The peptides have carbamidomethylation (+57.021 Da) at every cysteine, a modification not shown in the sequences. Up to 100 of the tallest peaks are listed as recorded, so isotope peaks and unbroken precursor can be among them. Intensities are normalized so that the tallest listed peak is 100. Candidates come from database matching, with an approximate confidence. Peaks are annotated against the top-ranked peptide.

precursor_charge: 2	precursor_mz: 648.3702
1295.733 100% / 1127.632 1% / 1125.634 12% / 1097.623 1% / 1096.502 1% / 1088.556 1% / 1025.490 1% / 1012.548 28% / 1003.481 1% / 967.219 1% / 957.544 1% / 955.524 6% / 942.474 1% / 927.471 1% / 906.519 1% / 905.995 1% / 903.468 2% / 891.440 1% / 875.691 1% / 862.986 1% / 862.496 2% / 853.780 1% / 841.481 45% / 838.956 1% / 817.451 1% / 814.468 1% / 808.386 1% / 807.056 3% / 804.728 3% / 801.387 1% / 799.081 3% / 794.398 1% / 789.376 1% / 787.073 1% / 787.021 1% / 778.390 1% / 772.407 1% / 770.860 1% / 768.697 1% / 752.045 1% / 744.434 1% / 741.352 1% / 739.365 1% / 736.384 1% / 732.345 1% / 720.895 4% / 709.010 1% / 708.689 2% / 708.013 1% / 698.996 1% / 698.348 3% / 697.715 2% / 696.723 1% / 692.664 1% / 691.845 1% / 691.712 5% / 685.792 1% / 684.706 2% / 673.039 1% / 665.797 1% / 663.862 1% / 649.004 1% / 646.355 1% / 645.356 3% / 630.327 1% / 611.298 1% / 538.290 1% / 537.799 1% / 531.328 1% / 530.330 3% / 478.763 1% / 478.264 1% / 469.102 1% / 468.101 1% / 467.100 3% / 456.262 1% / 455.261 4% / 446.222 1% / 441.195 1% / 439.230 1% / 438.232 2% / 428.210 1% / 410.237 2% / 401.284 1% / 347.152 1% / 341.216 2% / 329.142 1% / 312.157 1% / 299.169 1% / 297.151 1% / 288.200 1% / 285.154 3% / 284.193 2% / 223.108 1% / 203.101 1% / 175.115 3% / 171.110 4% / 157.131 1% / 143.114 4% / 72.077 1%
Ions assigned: 171.110 -> b2; 284.193 -> b3; 285.154 -> int. LGN; 288.200 -> y2; 312.157 -> int. PVD; 341.216 -> b4; 401.284 -> y3; 438.232 -> b5-NH3; 441.195 -> int. PVDE; 455.261 -> b5; 456.262 -> b5 M+1; 478.264 -> y8^2+; 478.763 -> y8^2+ M+1; 530.330 -> y4; 531.328 -> y4 M+1; 645.356 -> y5; 646.355 -> y5 M+1; 744.434 -> y6; 841.481 -> y7; 955.524 -> y8; 1012.548 -> y9; 1125.634 -> y10; 1295.733 -> precursor
Top candidate: AVLGNPVDEILR (99%)
Elemental formula: C57H98N16O18 | Calculated monoisotopic mass: 1294.7245 Da | Explained intensity: 71% | Cleavages seen: 9 of 11 | Organism: Cuniculiplasma divulgatum

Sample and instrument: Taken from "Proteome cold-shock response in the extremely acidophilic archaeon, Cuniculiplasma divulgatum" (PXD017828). In terms of species, the sample is from Cuniculiplasma divulgatum. Cells bead-beaten in ammonium bicarbonate with protease inhibitors; RapiGest denaturation, DTT/iodoacetamide, overnight trypsin digestion; glycophosphorylase B standard spiked; nanoACQUITY UPLC with SYNAPT G2-Si label-free quantification. Conditions of this sample: strain: S5 (JCM 30642T); material: cells; medium: modified DSMZ medium 88. Enzyme used for proteolysis: trypsin.